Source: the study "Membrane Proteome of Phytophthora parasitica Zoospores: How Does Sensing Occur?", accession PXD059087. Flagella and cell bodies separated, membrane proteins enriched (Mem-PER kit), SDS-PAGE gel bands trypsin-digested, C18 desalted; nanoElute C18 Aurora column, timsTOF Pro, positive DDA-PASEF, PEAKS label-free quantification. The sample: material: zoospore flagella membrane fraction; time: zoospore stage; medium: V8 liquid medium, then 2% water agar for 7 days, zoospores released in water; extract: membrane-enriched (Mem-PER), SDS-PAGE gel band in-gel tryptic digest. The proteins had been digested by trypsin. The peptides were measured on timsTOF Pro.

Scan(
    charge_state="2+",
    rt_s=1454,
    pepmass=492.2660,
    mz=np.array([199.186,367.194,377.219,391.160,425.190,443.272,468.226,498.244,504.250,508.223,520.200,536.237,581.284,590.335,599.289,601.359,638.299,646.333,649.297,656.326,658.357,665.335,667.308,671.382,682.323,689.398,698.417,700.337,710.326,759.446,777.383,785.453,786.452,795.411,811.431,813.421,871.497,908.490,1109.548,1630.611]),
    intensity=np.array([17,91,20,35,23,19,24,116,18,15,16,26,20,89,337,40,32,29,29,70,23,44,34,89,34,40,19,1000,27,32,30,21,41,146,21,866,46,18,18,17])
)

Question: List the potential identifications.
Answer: GLLTTMGYK (secure, 99%)

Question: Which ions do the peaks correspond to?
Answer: 498.244 = y4+ | 599.289 = y5+ | 700.337 = y6+ | 813.421 = y7+ | 581.284 = y5-H2O+ | 682.323 = y6-H2O+ | 795.411 = y7-H2O+ | 908.490 = y8-H2O+